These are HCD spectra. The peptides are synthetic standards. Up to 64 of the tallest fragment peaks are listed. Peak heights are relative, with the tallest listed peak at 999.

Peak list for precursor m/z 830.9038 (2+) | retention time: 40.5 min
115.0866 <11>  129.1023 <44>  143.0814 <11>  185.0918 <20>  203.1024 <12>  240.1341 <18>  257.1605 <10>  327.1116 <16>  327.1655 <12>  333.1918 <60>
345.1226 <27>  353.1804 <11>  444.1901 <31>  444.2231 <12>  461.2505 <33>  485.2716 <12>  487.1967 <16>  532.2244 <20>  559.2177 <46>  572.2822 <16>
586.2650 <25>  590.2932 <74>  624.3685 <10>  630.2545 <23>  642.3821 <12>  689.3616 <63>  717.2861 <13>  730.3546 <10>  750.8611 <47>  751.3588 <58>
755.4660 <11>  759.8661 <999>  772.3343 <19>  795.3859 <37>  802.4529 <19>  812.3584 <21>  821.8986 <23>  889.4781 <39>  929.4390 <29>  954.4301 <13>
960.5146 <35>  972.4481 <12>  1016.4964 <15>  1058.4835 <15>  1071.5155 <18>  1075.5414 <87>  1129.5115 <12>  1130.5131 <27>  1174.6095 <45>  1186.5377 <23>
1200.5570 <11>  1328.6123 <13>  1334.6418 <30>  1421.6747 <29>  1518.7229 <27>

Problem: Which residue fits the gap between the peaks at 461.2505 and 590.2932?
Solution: The residue matching the gap of 129.0427 is glutamate (E), residue mass 129.0426.

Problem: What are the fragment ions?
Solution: 333.1918 [y2 +KW]; 461.2505 [y3 +Q]; 590.2932 [y4 +E]; 689.3616 [y5 +V]; 802.4529 [y6 +I]; 889.4781 [y7 +S]; 960.5146 [y8 +A]; 1075.5414 [y9 +D]; 1174.6095 [y10 +V]; 1334.6418 [y11 +C[+57.0215]]; 1421.6747 [y12 +S]; 1518.7229 [y13 +P]; 759.8661 [y13++]; 795.3859 [y14++ +A]; 143.0814 [b2 +AA]; 240.1341 [b3 +P]; 327.1655 [b4 +S]; 487.1967 [b5 +C[+57.0215]]; 586.2650 [b6 +V]; 772.3343 [b8 +DA]; 972.4481 [b10 +SI]; 1071.5155 [b11 +V]; 1200.5570 [b12 +E]; 1328.6123 [b13 +Q]; 444.2231 [y3-NH3]; 572.2822 [y4-H2O]; 750.8611 [y13-H2O++]; 751.3588 [y13-NH3++]; 954.4301 [b10-H2O]; 115.0866 [a2]; 821.8986 [precursor-H2O++]; 185.0918 [PS internal]; 257.1605 [QK internal]; 327.1116 [PSC[+57.0215]-H2O internal]; 345.1226 [PSC[+57.0215] internal]; 444.1901 [PSC[+57.0215]V internal]; 485.2716 [VEQK internal]; 559.2177 [PSC[+57.0215]VD internal]; 630.2545 [PSC[+57.0215]VDA internal]

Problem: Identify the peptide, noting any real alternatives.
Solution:
1. AAPSC[+57.0215]VDASIVEQKW (confidence 0.99)

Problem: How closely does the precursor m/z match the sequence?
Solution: Using the theoretical m/z of 830.9036, one obtains an error of +0.2 ppm.

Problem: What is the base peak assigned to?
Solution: m/z 759.8661 represents y13++, namely the last 13 residues (PSCVDASIVEQKW), charge 2+.